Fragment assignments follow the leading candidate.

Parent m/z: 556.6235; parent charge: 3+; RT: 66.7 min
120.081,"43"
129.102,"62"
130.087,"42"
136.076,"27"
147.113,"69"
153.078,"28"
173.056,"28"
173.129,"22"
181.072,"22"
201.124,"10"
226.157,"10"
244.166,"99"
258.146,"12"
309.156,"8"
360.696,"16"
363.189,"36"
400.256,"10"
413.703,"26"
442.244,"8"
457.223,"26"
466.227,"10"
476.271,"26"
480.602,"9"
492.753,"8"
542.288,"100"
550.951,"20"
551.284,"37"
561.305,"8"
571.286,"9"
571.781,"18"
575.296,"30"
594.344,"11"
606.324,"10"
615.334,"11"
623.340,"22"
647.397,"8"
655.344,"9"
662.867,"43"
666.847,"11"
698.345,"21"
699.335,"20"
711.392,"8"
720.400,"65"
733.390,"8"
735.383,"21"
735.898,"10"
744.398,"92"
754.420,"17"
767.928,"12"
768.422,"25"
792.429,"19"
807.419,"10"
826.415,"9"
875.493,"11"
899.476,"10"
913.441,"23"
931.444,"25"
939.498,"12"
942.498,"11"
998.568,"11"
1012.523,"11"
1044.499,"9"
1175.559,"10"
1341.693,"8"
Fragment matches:
147.113	y1 +K
363.189	y3 +SE
476.271	y4 +L
623.340	y5 +F
720.400	y6 +P
360.696	y6^2
807.419	y7 +S
606.324	y10^2 +RFT
662.867	y11^2 +I
442.244	y11^3
744.398	y12^2 +Y
181.072	b1 +[Carbamyl]-H
457.223	b3 +YI
129.102	y1-H2O
130.087	y1-NH3
258.146	y2-H2O
931.444	b7-NH3
466.227	b7-NH3^2
1175.559	b9-NH3
153.078	a1
550.951	precursor-NH3^3
173.129	internal-LS-CO
201.124	internal-LS
120.081	imm. F
136.076	imm. Y
551.284	precursor-NH3^3 isotope
Peptide call: [Carbamyl]-HYIRFTSPFLSEK
Confidence in the match: confident, 99%
Could also be: none close
Modifications: carbamylation on the N-terminus
Elemental formula: C78H114N20O21
Calculated monoisotopic mass: 1666.8467 Da
Precursor error: +1.2 ppm
Matched intensity: 54%
Protein's organism: Homo sapiens
Order taken from the database: R4-T6, S11-E12

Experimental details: Source species: Homo sapiens. The sample: strain: U2OS; treatment: hydroxyurea; time: 2 h; extract: His10-SUMO-2 conjugate purification (denaturing). Digestion of the proteins employed trypsin. Peptides were fragmented with HCD.